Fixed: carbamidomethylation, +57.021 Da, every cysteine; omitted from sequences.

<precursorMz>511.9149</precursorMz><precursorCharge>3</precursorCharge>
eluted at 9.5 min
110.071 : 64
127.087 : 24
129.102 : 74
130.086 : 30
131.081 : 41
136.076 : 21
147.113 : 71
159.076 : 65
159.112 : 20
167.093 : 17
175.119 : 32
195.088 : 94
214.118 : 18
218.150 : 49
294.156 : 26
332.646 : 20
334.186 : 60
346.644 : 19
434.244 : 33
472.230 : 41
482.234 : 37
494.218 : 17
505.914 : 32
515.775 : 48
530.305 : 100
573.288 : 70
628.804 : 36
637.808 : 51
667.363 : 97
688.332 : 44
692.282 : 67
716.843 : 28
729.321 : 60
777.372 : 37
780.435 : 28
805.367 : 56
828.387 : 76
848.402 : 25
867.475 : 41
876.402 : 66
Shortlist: {"TGTEDYSIHGQVAR": "99%"}
Modifications: none
Chemical formula: C64H100N20O24
Monoisotopic mass: 1532.7219 Da
Mass error: +0.6 ppm
Cleavages seen: 9 of 13
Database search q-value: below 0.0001
Measured neutral mass: 1532.723 Da
Order taken from the database: S7-I8, G10-A13
Ions assigned:
110.071 H immonium
131.081 a2
136.076 Y immonium
159.076 b2
167.093 internal-HG-CO
175.119 y1
195.088 internal-HG
334.186 y6 2+
434.244 y8 2+
505.914 prec-H2O 3+
515.775 y9 2+
530.305 y5
573.288 y10 2+
628.804 y11-H2O 2+
637.808 y11 2+
667.363 y6
688.332 y12 2+
716.843 y13 2+
867.475 y8

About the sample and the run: Derived from Scophthalmus maximus. Conditions of this sample: material: liver lipid droplets; time: 48 hours post-injection; treatment: PBS injection (control). Digestion of the proteins employed trypsin. For these measurements the instrument was Q Exactive HF and fragmentation was done by HCD.